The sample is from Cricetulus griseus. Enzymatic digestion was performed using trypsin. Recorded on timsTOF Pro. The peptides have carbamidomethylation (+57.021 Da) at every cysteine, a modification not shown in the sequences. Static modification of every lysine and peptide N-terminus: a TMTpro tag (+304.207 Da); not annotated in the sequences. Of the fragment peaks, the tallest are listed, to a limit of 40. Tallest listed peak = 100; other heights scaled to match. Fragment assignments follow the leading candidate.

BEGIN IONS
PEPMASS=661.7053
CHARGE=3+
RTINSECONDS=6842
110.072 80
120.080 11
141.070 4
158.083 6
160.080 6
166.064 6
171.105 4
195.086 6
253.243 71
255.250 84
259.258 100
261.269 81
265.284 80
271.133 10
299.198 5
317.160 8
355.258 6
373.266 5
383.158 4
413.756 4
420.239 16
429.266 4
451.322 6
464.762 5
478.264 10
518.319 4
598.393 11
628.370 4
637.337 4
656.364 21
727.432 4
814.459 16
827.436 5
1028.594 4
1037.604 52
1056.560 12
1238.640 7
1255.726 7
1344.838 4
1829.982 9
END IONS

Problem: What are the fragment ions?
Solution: {"451.322": "y_1+ +K", "598.393": "y_2+ +F", "727.432": "y_3+ +E", "814.459": "y_4+ +S", "1028.594": "y_6+ +TL", "420.239": "b_1+ +D", "656.364": "b_3+ +VH", "478.264": "b_6++ +LGE", "1056.560": "b_7+ +T", "628.370": "a_3+", "110.072": "immonium H", "120.080": "immonium F"}

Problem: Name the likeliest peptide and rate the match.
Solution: DVHLGETLSEFK
How sure: 99%